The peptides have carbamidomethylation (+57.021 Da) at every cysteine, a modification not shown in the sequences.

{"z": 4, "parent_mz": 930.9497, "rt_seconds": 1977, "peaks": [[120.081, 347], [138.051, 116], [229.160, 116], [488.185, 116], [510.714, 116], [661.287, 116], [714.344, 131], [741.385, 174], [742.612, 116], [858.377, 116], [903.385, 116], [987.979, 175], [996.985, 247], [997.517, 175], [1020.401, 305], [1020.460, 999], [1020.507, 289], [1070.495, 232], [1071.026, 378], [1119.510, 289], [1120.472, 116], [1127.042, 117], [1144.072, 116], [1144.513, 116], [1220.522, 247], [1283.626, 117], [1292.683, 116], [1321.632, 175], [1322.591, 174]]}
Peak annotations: 120.081 -> Imm-F; 987.979 -> b20-18(2+); 996.985 -> b20(2+); 1020.460 -> y8; 1070.495 -> b21(2+); 1119.510 -> y9; 1144.072 -> b22(2+); 1321.632 -> y11
Putative peptide: HTKPGLLSM(+15.99)ANAGPNTNGSQFFITTVPCSWLDDK
Estimated probability: 60%
Other contenders: something unlisted (prob. 40%)
Measured neutral mass: 3719.770 Da

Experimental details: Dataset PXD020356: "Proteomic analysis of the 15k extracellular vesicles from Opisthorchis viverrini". The analysed material came from Opisthorchis viverrini. The study characterises the proteome of the larger extracellular vesicles (microvesicles pelleting at 15,000 g) released by the liver fluke Opisthorchis viverrini. Vesicles were split into surface-exposed peptides, luminal cargo and membrane-associated proteins, and each fraction was analysed by LC-MS/MS. The sample: material: extracellular vesicles pelleting at 15,000 g (microvesicles); extract: EV cargo (luminal) proteins. Proteins were subjected to digestion with trypsin. Instrument | TripleTOF 6600.